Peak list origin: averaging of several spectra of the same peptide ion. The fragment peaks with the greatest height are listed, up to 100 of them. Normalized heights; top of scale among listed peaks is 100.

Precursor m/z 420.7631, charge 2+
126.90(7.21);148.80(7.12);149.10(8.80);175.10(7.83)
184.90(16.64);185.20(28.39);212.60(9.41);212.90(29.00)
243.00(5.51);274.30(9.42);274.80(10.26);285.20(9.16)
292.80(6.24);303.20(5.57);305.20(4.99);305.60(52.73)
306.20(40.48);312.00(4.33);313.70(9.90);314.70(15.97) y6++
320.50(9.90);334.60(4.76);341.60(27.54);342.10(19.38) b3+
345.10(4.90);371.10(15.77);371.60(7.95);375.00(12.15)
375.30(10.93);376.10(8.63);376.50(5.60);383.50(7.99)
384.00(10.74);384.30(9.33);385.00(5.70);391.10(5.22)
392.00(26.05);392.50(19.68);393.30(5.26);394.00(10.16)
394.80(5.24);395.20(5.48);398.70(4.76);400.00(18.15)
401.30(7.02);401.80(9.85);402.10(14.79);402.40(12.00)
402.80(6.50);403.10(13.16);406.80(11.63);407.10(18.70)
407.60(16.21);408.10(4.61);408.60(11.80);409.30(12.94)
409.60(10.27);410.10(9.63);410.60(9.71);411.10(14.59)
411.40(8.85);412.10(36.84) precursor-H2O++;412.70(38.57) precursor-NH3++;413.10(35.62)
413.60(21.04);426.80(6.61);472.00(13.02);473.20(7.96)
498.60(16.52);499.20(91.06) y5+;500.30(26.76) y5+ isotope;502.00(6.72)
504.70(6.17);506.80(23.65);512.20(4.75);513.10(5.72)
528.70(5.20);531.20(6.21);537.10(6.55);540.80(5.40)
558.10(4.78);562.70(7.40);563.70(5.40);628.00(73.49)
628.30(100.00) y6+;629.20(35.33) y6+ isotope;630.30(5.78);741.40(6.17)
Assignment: IVEAPAIK [75%]; something else [25%]

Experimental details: Taxon: Escherichia coli. Method used for fragmentation: CID. Expect fragment mass errors of up to 0.5 m/z.